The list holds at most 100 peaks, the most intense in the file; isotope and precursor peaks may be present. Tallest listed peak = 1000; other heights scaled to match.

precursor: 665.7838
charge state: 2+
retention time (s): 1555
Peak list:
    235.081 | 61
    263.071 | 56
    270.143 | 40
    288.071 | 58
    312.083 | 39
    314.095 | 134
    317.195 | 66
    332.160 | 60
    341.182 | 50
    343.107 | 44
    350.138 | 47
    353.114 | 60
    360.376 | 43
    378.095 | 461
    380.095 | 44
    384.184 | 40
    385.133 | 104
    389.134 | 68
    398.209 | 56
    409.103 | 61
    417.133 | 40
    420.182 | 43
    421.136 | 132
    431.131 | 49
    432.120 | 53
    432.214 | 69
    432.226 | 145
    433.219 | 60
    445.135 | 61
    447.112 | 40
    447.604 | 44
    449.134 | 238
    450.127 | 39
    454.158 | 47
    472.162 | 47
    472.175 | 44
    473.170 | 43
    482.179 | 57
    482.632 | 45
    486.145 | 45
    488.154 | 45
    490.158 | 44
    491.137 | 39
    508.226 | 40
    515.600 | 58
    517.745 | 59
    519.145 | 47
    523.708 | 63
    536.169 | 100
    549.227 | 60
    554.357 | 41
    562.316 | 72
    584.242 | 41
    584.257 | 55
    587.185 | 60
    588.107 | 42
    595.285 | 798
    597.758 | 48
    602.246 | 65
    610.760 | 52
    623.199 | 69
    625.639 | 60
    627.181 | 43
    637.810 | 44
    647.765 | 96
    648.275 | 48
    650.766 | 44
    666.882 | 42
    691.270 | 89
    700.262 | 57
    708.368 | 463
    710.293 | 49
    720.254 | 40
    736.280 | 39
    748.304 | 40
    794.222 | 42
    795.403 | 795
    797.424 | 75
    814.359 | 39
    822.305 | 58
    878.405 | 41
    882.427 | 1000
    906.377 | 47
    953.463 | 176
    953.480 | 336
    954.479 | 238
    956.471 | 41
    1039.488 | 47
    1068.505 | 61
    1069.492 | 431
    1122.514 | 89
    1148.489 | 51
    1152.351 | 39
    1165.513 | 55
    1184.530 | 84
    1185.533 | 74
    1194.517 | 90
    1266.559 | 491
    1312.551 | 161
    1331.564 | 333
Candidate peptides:
1. M(ox)DDASSLYDAAR (prob. 99%)
Formula: C53H83N15O23S
Calculated mass: 1329.5507 Da
Mass error: +1.8 ppm
Bonds covered: 8 of 11
From protein: cysteine synthase (CCNA_03740, A0A0H3CE62)
Species: Caulobacter vibrioides
Measured neutral mass: 1329.553 Da
Order not shown by the fragments: M1-D2, A10-R12
Annotation: 317.195 y3, 432.214 y4, 595.285 y5, 708.368 y6, 795.403 y7, 398.209 y7++, 882.427 y8, 953.463 y9, 1068.505 y10, 263.071 b2, 378.095 b3, 449.134 b4, 536.169 b5, 623.199 b6, 736.280 b7, 1165.513 y11-H2O, 431.131 b4-H2O, 421.136 a4, 350.138 int. YDA

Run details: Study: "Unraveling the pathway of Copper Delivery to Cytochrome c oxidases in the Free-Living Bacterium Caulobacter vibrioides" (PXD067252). The sample material stems from Caulobacter vibrioides NA1000. The sample: strain: NA1000; material: whole cells. Protease for the digest: trypsin. The peptides were measured on timsTOF Pro.